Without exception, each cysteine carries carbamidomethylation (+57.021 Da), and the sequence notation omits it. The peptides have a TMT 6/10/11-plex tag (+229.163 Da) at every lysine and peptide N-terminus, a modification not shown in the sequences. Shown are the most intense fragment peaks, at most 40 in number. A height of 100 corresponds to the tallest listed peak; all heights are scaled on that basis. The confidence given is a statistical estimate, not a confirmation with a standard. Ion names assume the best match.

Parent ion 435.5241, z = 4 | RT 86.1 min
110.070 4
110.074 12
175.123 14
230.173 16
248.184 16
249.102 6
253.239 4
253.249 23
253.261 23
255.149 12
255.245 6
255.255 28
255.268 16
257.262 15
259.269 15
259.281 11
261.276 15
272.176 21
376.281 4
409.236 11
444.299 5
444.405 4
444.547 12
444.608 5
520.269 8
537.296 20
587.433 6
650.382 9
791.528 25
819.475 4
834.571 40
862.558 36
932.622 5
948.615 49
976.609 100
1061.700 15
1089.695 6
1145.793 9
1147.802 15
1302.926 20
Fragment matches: 175.123 is y1 | 272.176 is y2 | 409.236 is y3 | 537.296 is y4 | 650.382 is y5 | 587.433 is b1 | 791.528 is b3 | 862.558 is b4 | 976.609 is b5 | 1089.695 is b6 | 255.149 is y2-NH3 | 520.269 is y4-NH3 | 834.571 is a4 | 948.615 is a5 | 1061.700 is a6 | 110.074 is imm. H | 230.173 is cleaved tag
Peptide candidates:
  KFGANILQHPR (fairly confident, 90%)
Modified residues: only the fixed ones | Chemical formula: C74[13C]8H133N21[15N]2O18 | Calculated monoisotopic mass: 1738.0408 Da | Explained intensity: 60% | Bonds covered: 9 of 10 | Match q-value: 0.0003 | Source protein: Tripartite motif-containing protein 2/3 (MGAL_10B036436, A0A8B6EG28) | Organism: Mytilus galloprovincialis

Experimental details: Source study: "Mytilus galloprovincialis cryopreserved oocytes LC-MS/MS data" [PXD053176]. Sample: Mytilus galloprovincialis. The sample: material: oocytes; multiplexed conditions: seawater control, DMSO 1.5 M, ethylene glycol 1.5 M, each cryoprotectant with flash freezing or monitored slow freezing; fraction: 8. The digesting enzyme was trypsin. Acquisition instrument: LTQ Orbitrap Elite.